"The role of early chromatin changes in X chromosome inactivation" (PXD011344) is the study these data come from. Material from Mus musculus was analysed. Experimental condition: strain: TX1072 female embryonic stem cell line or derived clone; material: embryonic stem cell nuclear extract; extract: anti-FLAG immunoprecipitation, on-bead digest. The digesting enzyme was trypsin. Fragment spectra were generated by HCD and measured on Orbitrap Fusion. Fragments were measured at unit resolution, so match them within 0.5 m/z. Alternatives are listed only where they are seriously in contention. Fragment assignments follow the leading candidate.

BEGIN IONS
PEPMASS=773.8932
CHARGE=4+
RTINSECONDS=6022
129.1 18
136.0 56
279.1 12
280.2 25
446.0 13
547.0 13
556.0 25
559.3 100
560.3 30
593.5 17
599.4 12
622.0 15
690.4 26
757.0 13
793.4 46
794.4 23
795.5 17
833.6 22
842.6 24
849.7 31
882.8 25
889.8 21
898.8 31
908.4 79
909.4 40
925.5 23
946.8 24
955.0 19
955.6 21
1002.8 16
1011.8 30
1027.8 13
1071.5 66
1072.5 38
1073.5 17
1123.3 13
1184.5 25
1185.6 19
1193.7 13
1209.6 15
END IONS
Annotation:
559.3: y4
280.2: y4++
690.4: y5
793.4: y6
908.4: y7
1071.5: y8
1184.5: y9
1027.8: y17++
129.1: b2++
599.4: b4
556.0: b9++
1209.6: b10
898.8: b15++
955.0: b16++
1011.8: b17++
1002.8: b17-H2O++
136.0: Y immonium
560.3: y4 isotope
794.4: y6 isotope
909.4: y7 isotope
1072.5: y8 isotope
1185.6: y9 isotope
Candidate: QQWRPVLMAVTEKDLLLYDCMPWTR
Confidence: almost certain, 99%
Modifications: none
Monoisotopic mass: 3091.5446 Da
Error: -0.3 ppm
Share of listed intensity explained: 69%
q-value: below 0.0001
Observed mass: 3091.544 Da
Order taken from the database: W3-R4, P5-M8, T11-L15, P22-R25